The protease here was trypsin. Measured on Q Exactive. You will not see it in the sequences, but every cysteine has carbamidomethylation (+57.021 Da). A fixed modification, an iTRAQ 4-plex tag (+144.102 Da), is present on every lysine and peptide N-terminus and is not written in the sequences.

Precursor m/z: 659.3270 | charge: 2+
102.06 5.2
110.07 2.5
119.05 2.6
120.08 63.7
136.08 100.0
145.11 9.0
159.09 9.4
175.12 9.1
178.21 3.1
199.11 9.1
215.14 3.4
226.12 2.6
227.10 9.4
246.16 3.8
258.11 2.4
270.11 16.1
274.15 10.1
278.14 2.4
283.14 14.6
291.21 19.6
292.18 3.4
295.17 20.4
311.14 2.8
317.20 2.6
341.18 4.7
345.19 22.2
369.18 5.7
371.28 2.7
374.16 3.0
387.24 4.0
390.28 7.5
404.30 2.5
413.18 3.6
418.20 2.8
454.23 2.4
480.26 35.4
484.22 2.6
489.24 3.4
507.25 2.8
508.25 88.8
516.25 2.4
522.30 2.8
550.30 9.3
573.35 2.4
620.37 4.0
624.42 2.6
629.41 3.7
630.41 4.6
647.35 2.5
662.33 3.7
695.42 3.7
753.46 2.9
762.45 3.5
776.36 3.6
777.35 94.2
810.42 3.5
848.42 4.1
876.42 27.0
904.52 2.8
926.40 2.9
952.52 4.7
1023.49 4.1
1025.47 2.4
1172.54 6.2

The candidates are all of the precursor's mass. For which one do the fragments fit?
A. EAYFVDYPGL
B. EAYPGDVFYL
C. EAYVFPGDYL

B
Count the b and y ions that match: 4 for A, 8 for B and 6 for C.

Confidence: very high
Fragment annotation: immonium E 102.06; immonium F 120.08; immonium Y 136.08; whole tag 145.11; a1 246.16; int PGD 270.11; b1 274.15; int FY-CO 283.14; y2 295.17; int FY 311.14; a2 317.20; b2 345.19; int PGDV 369.18; a3 480.26; b3 508.25; int PGDVF 516.25; b5 662.33; b6 777.35; a7 848.42; b7 876.42; b8 1023.49